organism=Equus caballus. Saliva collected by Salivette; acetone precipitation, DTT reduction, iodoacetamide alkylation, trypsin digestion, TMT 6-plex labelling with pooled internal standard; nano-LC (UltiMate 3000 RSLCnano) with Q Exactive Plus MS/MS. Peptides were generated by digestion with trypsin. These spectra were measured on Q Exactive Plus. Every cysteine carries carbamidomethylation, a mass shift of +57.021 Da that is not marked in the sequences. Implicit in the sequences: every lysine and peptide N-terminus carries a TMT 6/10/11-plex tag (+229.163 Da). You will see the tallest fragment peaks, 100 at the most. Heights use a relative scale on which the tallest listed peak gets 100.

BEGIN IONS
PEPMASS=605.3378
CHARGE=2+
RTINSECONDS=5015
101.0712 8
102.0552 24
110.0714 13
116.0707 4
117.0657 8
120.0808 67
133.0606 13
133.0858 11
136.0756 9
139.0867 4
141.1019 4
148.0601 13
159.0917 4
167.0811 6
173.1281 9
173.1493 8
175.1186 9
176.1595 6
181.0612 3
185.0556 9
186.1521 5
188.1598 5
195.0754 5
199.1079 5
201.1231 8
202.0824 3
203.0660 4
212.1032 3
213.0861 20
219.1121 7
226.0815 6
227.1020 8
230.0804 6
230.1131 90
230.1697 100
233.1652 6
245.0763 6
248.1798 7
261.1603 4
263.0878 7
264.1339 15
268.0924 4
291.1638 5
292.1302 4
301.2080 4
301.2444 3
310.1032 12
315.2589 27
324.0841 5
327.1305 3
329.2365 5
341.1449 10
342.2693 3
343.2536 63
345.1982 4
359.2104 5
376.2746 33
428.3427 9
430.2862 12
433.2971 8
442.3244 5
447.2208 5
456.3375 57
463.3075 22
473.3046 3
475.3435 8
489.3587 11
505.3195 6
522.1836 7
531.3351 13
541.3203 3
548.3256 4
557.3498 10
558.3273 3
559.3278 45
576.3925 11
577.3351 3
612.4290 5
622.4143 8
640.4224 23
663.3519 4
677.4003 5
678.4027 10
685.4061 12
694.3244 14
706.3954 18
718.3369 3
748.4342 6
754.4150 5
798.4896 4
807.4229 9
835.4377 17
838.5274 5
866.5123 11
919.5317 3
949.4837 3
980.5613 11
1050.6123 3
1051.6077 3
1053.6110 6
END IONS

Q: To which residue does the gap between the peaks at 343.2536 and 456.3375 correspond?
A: The match is leucine or isoleucine (L/I): gap 113.0839, residue mass 113.0841.

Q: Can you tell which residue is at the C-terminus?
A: That is asparagine (N).

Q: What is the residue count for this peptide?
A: Peptide length = 9 residues.

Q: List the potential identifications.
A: {"IIPSPENPN": 0.99}

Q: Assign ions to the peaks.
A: 102.06 is imm(E) | 133.06 is y1 | 212.10 is y2-18 | 213.09 is y2-17 | 230.11 is y2 | 230.17 is intact tag | 315.26 is a1 | 327.13 is y3-17 | 341.14 is PEN internal | 343.25 is b1 | 428.34 is a2 | 456.34 is b2 | 612.43 is a4 | 622.41 is b4-18 | 640.42 is b4 | 838.53 is a6 | 866.51 is b6 | 980.56 is b7